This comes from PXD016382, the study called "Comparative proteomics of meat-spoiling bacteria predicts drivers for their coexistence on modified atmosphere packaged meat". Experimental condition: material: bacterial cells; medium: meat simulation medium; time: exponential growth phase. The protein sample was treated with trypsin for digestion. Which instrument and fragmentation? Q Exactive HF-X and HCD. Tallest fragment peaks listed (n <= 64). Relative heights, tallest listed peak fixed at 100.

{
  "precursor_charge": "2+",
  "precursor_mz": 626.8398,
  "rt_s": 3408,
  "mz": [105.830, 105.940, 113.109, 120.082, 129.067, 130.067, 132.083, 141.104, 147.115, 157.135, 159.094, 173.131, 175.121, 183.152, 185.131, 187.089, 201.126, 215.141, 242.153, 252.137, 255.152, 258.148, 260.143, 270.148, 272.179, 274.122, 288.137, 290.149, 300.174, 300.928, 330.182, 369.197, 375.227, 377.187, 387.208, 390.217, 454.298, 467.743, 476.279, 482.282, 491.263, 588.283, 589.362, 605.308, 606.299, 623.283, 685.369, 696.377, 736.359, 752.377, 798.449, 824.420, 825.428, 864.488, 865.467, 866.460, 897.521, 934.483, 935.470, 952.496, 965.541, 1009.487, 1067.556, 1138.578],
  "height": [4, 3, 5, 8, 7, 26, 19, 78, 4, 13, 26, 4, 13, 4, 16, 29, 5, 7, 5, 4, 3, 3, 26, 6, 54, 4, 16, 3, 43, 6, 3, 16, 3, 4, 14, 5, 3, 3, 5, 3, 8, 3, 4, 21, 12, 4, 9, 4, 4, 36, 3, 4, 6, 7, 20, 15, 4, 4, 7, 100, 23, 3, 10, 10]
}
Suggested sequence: LWSLFNTTNR with an M+1 precursor (0.90)
Matched intensity: 49%
Measured neutral mass: 1251.665 Da (M+1 peak)
Order not fixed by the main ion series: T8-N9
Peak identities: y1 175.121, y3 390.217, y4 491.263, y5 605.308, y6 752.377, y7 865.467, y8 952.496, y9 1138.578, b2 300.174, b3 387.208, y5-NH3 588.283, y8-H2O 934.483, y8-NH3 935.470, y8-H2O++ 467.743, b3-H2O 369.197, b4-H2O 482.282, a2 272.179, internal-SL-CO 173.131, internal-SL 201.126, internal-WS 274.122, immonium F 120.082, immonium W 159.094